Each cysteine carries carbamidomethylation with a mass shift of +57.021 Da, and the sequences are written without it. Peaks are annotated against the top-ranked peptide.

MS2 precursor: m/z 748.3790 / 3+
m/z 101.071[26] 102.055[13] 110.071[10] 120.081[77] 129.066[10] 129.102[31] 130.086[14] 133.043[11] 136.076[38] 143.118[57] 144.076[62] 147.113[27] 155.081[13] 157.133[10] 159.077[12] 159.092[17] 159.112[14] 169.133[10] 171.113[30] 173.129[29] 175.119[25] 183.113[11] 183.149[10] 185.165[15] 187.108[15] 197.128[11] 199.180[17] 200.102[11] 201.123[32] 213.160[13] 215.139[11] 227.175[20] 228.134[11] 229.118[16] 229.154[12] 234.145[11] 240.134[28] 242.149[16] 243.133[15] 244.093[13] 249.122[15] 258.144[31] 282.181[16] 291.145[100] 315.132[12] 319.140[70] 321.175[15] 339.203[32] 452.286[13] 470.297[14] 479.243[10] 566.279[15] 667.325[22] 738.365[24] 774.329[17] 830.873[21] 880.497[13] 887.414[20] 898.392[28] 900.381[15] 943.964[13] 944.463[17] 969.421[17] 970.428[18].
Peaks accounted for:
y1: 147.113
y2: 234.145
y3: 321.175
y5: 479.243
y6: 566.279
y7: 667.325
y8: 738.365
y9: 898.392
y10: 969.421
y15(2+): 774.329
y16(2+): 830.873
y17(2+): 887.414
y18(2+): 943.964
b2: 171.113
b3: 258.144
b5: 470.297
y1-H2O: 129.102
y1-NH3: 130.086
b3-H2O: 240.134
b4-H2O: 339.203
b5-H2O: 452.286
a2: 143.118
Q immonium: 101.071
E immonium: 102.055
C(cam) immonium: 133.043
y18(2+)+i: 944.463
y10+i: 970.428
Match: GLSVLLLEAQDLACATSSASSK plus a sodium ion in place of a proton (+21.982 Da), site not determined
Confidence: 0.90
Neutral mass: 2242.115 Da

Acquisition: The digesting enzyme was trypsin. These are HCD spectra acquired on Q Exactive HF.